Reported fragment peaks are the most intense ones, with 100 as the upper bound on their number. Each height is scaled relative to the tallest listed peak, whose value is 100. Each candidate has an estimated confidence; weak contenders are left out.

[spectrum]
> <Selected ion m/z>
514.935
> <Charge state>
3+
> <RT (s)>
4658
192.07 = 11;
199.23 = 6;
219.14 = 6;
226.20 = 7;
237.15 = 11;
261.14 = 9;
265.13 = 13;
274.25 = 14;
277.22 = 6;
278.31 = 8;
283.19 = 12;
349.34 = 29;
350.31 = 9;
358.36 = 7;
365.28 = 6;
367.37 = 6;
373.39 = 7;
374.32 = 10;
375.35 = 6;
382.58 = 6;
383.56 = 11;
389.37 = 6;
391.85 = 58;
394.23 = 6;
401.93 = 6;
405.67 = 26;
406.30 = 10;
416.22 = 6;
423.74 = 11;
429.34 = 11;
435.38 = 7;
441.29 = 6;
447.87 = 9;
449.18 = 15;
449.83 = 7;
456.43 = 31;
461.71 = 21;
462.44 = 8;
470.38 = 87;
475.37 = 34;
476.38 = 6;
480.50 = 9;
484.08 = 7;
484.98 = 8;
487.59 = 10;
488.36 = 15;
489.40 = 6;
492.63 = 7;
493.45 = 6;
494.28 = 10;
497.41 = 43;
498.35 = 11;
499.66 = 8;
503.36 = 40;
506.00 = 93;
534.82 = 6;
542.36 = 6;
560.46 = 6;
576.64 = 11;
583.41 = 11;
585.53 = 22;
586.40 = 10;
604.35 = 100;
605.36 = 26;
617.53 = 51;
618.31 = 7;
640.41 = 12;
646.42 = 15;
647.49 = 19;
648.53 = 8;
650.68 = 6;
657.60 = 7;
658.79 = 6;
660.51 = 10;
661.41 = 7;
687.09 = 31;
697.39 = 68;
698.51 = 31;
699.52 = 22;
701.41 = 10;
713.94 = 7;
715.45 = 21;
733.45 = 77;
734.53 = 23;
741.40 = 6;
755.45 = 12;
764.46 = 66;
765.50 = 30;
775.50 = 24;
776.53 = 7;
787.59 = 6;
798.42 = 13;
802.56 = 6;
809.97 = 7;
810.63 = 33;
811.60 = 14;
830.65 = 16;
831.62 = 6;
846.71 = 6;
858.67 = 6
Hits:
1. [+57.0215]-IGHFANIEETLNK (0.50)
2. IGH[+57.0215]FANIEETLNK (0.25)
The peaks do not settle the modification site.
Neutral mass: 1541.783 Da
Labelled peaks under the best match:
mz,ion
261.14,y2
349.34,b6^2
365.28,b3
367.37,y6^2
374.32,y3
423.74,y7^2
470.38,b8^2
475.37,y4
476.38,y4+i
494.28,b4-H2O
534.82,b9^2
583.41,b5
585.53,b10^2
604.35,y5
605.36,y5+i
687.09,y12^2
697.39,b6
698.51,b6+i
733.45,y6
734.53,y6+i
810.63,b7
811.60,b7+i

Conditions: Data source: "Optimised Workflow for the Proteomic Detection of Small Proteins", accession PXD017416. The sample derives from Bacillus subtilis subsp. subtilis str. 168. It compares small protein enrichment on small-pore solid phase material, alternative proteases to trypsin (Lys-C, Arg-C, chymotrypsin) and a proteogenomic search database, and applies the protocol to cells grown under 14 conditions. Recorded for this sample: strain: 168 trp+; material: cells; extract: trypsin digest; method: LTQ Orbitrap Elite, CID. Proteins were proteolysed with trypsin. Fragmentation mode: CID. MS2 resolution: low (0.5 m/z tolerance).